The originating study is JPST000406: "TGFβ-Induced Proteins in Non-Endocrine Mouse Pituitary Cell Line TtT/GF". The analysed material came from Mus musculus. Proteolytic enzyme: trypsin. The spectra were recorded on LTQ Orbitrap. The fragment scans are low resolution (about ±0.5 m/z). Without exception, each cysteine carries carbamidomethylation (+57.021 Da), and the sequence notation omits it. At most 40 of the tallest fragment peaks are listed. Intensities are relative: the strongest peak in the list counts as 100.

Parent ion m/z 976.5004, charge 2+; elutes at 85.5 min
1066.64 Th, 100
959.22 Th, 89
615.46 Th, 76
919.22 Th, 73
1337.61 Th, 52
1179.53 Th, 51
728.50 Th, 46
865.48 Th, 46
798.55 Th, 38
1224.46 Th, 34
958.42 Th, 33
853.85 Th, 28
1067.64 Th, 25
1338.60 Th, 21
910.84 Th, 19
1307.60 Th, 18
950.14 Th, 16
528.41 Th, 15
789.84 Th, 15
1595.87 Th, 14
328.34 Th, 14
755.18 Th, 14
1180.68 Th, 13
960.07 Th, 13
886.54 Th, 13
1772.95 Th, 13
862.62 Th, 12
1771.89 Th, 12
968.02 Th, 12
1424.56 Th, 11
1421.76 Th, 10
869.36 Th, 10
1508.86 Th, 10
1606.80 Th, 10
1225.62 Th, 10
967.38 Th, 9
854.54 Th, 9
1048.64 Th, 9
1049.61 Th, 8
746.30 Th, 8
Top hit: DLQSSNQLSNHISSLFR(+6)
Match confidence: 99%
Lower-ranked matches: none found
PTMs: a heavy SILAC label on R17
Chemical formula: C76[13C]6H132N26O29
Calculated monoisotopic mass: 1950.9855 Da
Precursor error: +0.4 ppm
Matched intensity: 76%
Observed mass: 1950.986 Da
Stretches of unproven order: S9-N10, S14-L15
Fragment matches:
1066.64 Th, 100 y9
959.22 Th, 89 unknown
615.46 Th, 76 y5
919.22 Th, 73 y16(2+)
1337.61 Th, 52 b12
1179.53 Th, 51 y10
728.50 Th, 46 y6
865.48 Th, 46 y7
798.55 Th, 38 y14(2+)
1224.46 Th, 34 b11
958.42 Th, 33 unknown
853.85 Th, 28 unknown
1067.64 Th, 25 y9+i
1338.60 Th, 21 b12+i
910.84 Th, 19 unknown
1307.60 Th, 18 y11
950.14 Th, 16 unknown
528.41 Th, 15 y4
789.84 Th, 15 unknown
1595.87 Th, 14 y14
328.34 Th, 14 y2
755.18 Th, 14 y13(2+) or b7-H2O
1180.68 Th, 13 y10+i
960.07 Th, 13 unknown
886.54 Th, 13 b8
1772.95 Th, 13 b16+i
862.62 Th, 12 y15(2+)
1771.89 Th, 12 b16
968.02 Th, 12 unknown
1424.56 Th, 11 b13
1421.76 Th, 10 y12
869.36 Th, 10 b8-NH3
1508.86 Th, 10 y13
1606.80 Th, 10 b15-H2O
1225.62 Th, 10 b11+i
967.38 Th, 9 precursor-H2O(2+)
854.54 Th, 9 unknown
1048.64 Th, 9 y9-H2O
1049.61 Th, 8 unknown
746.30 Th, 8 unknown